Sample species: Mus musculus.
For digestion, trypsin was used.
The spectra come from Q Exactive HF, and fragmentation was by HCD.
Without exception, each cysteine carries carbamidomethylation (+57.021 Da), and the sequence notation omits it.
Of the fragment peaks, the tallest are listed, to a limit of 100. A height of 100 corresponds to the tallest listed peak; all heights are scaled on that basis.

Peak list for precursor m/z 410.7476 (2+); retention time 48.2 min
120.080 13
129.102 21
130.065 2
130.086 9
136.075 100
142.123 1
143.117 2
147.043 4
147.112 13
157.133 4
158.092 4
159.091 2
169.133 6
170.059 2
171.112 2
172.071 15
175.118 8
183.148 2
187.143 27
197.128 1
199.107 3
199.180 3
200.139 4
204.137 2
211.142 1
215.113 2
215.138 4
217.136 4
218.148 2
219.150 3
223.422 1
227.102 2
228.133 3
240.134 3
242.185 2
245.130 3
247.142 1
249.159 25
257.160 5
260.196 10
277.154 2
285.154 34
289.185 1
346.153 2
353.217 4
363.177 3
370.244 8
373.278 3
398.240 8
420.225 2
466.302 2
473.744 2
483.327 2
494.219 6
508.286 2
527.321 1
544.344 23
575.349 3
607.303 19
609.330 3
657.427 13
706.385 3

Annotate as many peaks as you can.
| m/z | ion |
|---|---|
| 147.112 | y1 |
| 260.196 | y2 |
| 373.278 | y3 |
| 544.344 | y5 |
| 657.427 | y6 |
| 277.154 | b2 |
| 129.102 | y1-H2O |
| 130.086 | y1-NH3 |
| 242.185 | y2-H2O |
| 527.321 | y5-NH3 |
| 249.159 | a2 |
| 143.117 | LG-CO internal |
| 171.112 | LG internal |
| 172.071 | GN internal |
| 200.139 | NL-CO internal |
| 228.133 | NL internal |
| 285.154 | LGN internal |
| 398.240 | LGNL internal |
| 136.075 | imm. Y |

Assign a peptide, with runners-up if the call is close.
- YLGNLIK (very high)

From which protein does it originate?
Ran-binding protein 17 (Ranbp17, Q99NF8), residues 302 to 308.